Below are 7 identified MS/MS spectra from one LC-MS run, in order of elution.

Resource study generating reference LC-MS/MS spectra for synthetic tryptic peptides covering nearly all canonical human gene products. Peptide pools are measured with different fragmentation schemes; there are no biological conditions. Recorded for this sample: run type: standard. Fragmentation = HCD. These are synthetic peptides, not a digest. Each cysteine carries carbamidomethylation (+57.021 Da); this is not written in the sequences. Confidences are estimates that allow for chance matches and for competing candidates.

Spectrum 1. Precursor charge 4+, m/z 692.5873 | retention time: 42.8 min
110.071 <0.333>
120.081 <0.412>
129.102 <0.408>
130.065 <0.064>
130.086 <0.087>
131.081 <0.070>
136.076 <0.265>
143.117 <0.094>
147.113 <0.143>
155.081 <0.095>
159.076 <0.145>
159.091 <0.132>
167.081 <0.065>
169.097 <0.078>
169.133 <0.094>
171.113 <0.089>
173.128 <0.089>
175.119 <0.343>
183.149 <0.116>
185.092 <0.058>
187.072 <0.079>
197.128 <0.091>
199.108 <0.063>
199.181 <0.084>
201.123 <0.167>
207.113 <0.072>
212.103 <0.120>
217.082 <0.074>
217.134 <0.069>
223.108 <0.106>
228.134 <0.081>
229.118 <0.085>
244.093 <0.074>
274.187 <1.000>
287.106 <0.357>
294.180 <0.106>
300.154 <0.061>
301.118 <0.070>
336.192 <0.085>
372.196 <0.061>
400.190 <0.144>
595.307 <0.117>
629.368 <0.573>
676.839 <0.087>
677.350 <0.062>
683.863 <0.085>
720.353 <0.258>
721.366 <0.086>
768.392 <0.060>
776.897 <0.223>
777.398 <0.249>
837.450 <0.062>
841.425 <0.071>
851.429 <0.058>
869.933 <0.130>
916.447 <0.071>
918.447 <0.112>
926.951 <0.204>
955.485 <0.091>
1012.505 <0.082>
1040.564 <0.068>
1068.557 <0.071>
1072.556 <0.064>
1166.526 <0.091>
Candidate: ASATDLDAGINGELSYSFSHVSRDVR, probability 0.90
Peak assignments: y1 (175.119) | y2 (274.187) | y10++ (595.307) | y11++ (676.839) | y12++ (720.353) | y13++ (776.897) | y14++ (841.425) | y15++ (869.933) | y16++ (926.951) | b2 (159.076) | b3-H2O (212.103) | a2 (131.081) | int. GI-CO (143.117) | int. GI (171.113) | int. LS-CO (173.128) | int. DA (187.072) | int. LS (201.123) | int. TD (217.082) | int. IN (228.134) | int. DL (229.118) | int. DAG (244.093) | int. LDA (300.154) | Imm-H (110.071) | Imm-F (120.081) | Imm-Y (136.076) | y13++ iso1 (777.398)

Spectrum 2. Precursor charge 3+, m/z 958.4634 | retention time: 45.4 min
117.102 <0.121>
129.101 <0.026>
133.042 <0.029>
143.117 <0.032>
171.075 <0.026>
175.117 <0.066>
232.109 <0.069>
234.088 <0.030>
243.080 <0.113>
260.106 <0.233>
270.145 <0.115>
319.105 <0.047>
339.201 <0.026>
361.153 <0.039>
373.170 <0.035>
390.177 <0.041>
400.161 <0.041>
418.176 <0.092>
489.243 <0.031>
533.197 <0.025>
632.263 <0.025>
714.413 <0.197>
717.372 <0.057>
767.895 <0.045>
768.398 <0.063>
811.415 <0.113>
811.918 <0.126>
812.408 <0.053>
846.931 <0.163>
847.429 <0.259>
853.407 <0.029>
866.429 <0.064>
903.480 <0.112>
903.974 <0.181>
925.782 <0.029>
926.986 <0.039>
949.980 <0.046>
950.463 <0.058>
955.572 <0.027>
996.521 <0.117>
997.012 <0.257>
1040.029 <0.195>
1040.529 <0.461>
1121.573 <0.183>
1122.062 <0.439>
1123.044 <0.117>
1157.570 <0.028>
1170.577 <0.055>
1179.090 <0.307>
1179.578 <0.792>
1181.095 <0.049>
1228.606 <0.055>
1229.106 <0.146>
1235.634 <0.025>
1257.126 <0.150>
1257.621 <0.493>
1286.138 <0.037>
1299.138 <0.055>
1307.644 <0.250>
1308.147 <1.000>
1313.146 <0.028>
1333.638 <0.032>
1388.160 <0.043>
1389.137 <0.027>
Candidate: VCTGVDYSWLASTPRSTYDLSPIER, probability 0.99
Peak assignments: y1 (175.117) | y6 (714.413) | y12++ (717.372) | y13++ (767.895) | y14++ (811.415) | y15++ (846.931) | y16++ (903.480) | y17++ (996.521) | y18++ (1040.029) | y19++ (1121.573) | y20++ (1179.090) | y21++ (1228.606) | y22++ (1257.126) | y23++ (1307.644) | b2 (260.106) | b3 (361.153) | b4 (418.176) | b6 (632.263) | y7-NH3 (812.408) | y20-NH3++ (1170.577) | y23-NH3++ (1299.138) | b4-H2O (400.161) | a2 (232.109) | int. CTG (319.105) | int. TGVD (373.170) | Imm-C(cam) (133.042) | y13++ iso1 (768.398) | y14++ iso1 (811.918) | y15++ iso1 (847.429) | y16++ iso1 (903.974) | y18++ iso1 (1040.529) | y21++ iso1 (1229.106)

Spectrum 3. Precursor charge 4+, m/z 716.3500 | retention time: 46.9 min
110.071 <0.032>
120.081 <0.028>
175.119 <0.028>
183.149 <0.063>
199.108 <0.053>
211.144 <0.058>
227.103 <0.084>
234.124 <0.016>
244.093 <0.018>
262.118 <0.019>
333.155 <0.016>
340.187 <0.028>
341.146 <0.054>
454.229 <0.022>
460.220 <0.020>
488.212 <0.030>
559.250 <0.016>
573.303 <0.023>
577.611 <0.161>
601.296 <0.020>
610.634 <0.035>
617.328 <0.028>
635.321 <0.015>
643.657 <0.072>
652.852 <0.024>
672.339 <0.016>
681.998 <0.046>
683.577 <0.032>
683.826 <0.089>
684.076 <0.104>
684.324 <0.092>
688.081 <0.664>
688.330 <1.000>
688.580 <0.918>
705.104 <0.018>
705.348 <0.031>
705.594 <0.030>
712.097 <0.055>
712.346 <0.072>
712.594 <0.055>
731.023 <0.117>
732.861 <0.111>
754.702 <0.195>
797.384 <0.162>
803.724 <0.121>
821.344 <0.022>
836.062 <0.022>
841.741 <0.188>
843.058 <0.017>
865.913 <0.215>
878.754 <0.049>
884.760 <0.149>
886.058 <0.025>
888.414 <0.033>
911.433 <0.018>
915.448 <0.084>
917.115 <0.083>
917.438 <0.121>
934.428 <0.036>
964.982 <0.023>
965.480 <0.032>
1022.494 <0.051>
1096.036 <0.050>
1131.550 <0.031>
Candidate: LPENFAFDVVHECAWGSRGSFIPAR, probability 0.99
Peak assignments: y1 (175.119) | y11++ (617.328) | y12++ (652.852) | y13++ (732.861) | y14++ (797.384) | y15++ (865.913) | y15+++ (577.611) | y16++ (915.448) | y16+++ (610.634) | y17++ (964.982) | y17+++ (643.657) | y18++ (1022.494) | y18+++ (681.998) | y19++ (1096.036) | y19+++ (731.023) | y20++ (1131.550) | y20+++ (754.702) | y21+++ (803.724) | y22+++ (841.741) | y23+++ (884.760) | y24++++ (688.081) | b2 (211.144) | b3 (340.187) | b4 (454.229) | b5 (601.296) | b6 (672.339) | b8 (934.428) | b11++ (635.321) | a2 (183.149) | a5 (573.303) | p-NH3++++ (712.097) | int. NFA (333.155) | int. PEN (341.146) | int. PENF (488.212) | int. PENFA (559.250) | Imm-H (110.071) | Imm-F (120.081) | y24++++ iso1 (688.330) | y24++++ iso2 (688.580) | p-NH3++++ iso1 (712.346) | p-NH3++++ iso2 (712.594) | y17++ iso1 (965.480)

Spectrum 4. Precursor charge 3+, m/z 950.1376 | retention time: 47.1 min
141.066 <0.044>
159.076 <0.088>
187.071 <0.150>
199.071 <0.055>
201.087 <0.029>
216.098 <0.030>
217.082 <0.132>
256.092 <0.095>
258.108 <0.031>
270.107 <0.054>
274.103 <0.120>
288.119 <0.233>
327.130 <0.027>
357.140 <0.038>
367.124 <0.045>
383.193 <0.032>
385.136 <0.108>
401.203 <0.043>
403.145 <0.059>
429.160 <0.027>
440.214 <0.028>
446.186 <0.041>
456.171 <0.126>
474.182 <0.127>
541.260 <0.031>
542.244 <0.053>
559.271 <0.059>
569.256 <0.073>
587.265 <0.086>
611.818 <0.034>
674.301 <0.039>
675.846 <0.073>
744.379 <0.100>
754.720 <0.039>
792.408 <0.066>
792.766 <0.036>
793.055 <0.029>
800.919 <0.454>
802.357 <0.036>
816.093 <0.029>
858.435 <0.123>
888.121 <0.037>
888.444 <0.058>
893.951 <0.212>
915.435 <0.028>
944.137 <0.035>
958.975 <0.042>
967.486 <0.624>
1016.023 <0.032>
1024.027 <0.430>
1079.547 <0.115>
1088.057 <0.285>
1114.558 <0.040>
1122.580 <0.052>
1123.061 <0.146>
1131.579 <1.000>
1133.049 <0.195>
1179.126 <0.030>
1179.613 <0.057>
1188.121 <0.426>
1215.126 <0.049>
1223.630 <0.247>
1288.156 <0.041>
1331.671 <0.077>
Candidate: GESEALSQIFADLHQQNQLSFRSSR, probability 0.99
Peak assignments: y10++ (611.818) | y11++ (675.846) | y12++ (744.379) | y13++ (800.919) | y14++ (858.435) | y15++ (893.951) | y16++ (967.486) | y17++ (1024.027) | y18++ (1088.057) | y19++ (1131.579) | y20++ (1188.121) | y21++ (1223.630) | y22++ (1288.156) | y23++ (1331.671) | y23+++ (888.121) | b2 (187.071) | b3 (274.103) | b4 (403.145) | b5 (474.182) | b6 (587.265) | b7 (674.301) | b8 (802.357) | b9 (915.435) | y13-NH3++ (792.408) | y16-NH3++ (958.975) | y18-NH3++ (1079.547) | y19-NH3++ (1123.061) | y20-NH3++ (1179.613) | y21-NH3++ (1215.126) | b3-H2O (256.092) | b4-H2O (385.136) | b5-H2O (456.171) | b6-H2O (569.256) | a2 (159.076) | a5 (446.186) | a6 (559.271) | p-H2O+++ (944.137) | int. ES-H2O (199.071) | int. EA (201.087) | int. SQ (216.098) | int. ES (217.082) | int. SEA-H2O (270.107) | int. SEA (288.119) | int. SEAL (401.203)

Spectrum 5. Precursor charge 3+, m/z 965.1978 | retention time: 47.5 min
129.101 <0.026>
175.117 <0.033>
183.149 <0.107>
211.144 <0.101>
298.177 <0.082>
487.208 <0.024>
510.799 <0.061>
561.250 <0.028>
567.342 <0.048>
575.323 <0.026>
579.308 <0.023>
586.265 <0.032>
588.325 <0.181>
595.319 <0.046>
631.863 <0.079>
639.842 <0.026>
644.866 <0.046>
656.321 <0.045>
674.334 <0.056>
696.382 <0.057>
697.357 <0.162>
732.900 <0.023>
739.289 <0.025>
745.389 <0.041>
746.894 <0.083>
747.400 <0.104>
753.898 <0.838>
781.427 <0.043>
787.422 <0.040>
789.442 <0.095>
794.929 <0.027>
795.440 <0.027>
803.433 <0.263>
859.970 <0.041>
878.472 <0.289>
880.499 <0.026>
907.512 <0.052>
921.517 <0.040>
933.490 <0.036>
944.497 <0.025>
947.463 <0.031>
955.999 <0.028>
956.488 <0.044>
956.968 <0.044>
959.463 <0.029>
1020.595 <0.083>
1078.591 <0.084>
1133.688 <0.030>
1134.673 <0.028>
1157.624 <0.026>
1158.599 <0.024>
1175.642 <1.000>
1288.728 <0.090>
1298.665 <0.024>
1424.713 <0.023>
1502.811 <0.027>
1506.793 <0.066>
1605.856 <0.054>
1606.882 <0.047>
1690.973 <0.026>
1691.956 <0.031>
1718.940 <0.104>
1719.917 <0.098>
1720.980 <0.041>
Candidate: LPAQQQRVVLEEDVIPLSPSVGYSLR, probability 0.99
Peak assignments: y1 (175.117) | y5 (595.319) | y7 (781.427) | y8 (878.472) | y10 (1078.591) | y11 (1175.642) | y11++ (588.325) | y12 (1288.728) | y12++ (644.866) | y14 (1502.811) | b2 (211.144) | b8 (921.517) | b9 (1020.595) | b9++ (510.799) | b10 (1133.688) | b10++ (567.342) | b11++ (631.863) | b12++ (696.382) | b13 (1506.793) | b13++ (753.898) | b14 (1605.856) | b14++ (803.433) | b15 (1718.940) | b15++ (859.970) | y11-H2O (1157.624) | y11-NH3 (1158.599) | b13-NH3++ (745.389) | b14-NH3++ (794.929) | a2 (183.149) | int. PLS (298.177)

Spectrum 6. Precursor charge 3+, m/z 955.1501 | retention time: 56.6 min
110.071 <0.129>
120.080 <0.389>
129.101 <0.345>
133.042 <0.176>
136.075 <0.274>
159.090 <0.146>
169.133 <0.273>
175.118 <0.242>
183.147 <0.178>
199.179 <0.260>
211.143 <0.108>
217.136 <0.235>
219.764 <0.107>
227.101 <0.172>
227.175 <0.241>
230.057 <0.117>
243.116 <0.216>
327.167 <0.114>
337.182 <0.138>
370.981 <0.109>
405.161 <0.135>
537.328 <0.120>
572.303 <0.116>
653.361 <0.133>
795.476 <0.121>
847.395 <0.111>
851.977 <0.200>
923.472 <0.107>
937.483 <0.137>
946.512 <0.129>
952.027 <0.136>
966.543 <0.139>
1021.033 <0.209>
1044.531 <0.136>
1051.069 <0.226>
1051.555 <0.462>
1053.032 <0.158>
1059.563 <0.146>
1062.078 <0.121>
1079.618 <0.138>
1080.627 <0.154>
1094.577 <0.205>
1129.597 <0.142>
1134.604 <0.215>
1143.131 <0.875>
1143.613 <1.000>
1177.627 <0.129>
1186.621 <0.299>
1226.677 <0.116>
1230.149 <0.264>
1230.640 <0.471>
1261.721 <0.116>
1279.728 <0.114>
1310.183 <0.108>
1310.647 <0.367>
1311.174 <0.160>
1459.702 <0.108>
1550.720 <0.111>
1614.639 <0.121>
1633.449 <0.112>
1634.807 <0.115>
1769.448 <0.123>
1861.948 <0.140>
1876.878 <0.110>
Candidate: LMCSSPSPTAEVRWFFNGGALPVALR, probability 0.90
Peak assignments: y1 (175.118) | y12 (1261.721) | y15++ (851.977) | y17++ (952.027) | y19++ (1051.069) | y20++ (1094.577) | y21++ (1143.131) | y22++ (1186.621) | y23++ (1230.149) | y24++ (1310.183) | b3 (405.161) | y21-NH3++ (1134.604) | y22-H2O++ (1177.627) | a2 (217.136) | Imm-F (120.080) | Imm-C(cam) (133.042) | Imm-W (159.090) | y23++ iso1 (1230.640)

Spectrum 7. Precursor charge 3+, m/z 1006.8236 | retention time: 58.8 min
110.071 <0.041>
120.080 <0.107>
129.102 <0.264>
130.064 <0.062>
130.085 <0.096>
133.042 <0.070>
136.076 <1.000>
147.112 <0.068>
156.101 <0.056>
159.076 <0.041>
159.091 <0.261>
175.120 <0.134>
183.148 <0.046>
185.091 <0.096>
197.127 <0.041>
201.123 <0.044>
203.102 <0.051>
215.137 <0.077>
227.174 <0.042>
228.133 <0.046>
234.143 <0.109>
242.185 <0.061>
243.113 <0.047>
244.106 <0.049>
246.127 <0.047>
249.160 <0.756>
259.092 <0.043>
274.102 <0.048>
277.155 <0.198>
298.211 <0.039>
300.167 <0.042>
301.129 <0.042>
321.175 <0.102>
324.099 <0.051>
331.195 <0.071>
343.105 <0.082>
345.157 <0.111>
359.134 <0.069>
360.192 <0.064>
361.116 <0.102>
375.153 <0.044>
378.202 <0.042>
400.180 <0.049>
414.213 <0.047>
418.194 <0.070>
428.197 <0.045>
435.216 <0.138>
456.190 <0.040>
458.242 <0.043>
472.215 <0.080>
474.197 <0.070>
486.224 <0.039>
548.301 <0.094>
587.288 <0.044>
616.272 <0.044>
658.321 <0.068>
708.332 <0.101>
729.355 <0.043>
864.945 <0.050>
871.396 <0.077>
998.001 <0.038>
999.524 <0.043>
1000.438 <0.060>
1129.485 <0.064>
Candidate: YLTTGDLDGWLKIWNIEEYCLNSSK, probability 0.90
Peak assignments: y1 (147.112) | y2 (234.143) | y3 (321.175) | y4 (435.216) | y5 (548.301) | y6 (708.332) | y7 (871.396) | y8 (1000.438) | y9 (1129.485) | b2 (277.155) | b3 (378.202) | y1-H2O (129.102) | y1-NH3 (130.085) | y4-NH3 (418.194) | b3-H2O (360.192) | a2 (249.160) | int. TG (159.076) | int. TT-H2O (185.091) | int. LT-H2O (197.127) | int. TT (203.102) | int. LT (215.137) | int. NI (228.133) | int. LK (242.185) | int. GW (244.106) | int. EE (259.092) | int. TGD (274.102) | int. WL (300.167) | int. WN (301.129) | int. YC (324.099) | int. DGW (359.134) | int. TTGD (375.153) | int. IWN (414.213) | int. LDGW (472.215) | Imm-C(cam) (133.042) | Imm-Y (136.076) | Imm-W (159.091)